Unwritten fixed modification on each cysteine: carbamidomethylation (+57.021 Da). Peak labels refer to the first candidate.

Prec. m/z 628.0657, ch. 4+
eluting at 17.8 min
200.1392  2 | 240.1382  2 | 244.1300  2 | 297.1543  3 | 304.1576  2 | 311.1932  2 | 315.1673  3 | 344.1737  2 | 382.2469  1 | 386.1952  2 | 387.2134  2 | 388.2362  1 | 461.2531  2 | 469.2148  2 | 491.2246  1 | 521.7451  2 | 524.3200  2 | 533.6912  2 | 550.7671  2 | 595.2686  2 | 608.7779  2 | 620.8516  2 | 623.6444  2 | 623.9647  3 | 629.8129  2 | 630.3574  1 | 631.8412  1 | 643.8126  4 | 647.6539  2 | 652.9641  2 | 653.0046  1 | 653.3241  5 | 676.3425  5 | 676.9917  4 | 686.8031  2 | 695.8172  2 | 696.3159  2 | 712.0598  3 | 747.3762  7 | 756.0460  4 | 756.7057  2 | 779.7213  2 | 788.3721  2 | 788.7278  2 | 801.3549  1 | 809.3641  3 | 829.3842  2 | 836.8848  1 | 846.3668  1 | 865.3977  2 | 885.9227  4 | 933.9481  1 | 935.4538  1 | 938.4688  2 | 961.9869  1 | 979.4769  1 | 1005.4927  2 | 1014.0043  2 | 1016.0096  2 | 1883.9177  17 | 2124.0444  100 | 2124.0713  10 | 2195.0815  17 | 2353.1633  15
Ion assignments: 2124.0444 y21+, 2195.0815 y22+, 2353.1633 y24+, 747.3762 y6+, 676.3425 y5+, 885.9227 y17-NH3++, 756.0460 y23+++, 297.1543 b4-H2O+, 315.1673 b4+, 696.3159 y13++ 13C, 695.8172 y13++, 304.1576 y2+, 686.8031 y13-H2O++, 1014.0043 y20++, 1005.4927 y20-NH3++, 244.1300 b3+, 933.9481 y18-H2O++
Interpretation: GVSAAPAAPVAARPASSADDASREER
Estimated probability: 0.90
Calculated mass: 2508.2317 Da; Precursor error: +0.8 ppm; Bonds covered: 9 of 25; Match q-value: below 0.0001; Residues whose order the peaks leave open: G1-V2, A7-R13, P14-D20, S22-E24, E25-R26

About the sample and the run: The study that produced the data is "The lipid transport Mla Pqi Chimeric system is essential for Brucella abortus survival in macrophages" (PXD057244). The sample was prepared from Brucella abortus. Sample conditions: material: cell lysate; extract: Strep-tag affinity pull-down of MpcA (MagStrep XT beads). The proteins were cleaved with trypsin. The peptides were measured on timsTOF Pro.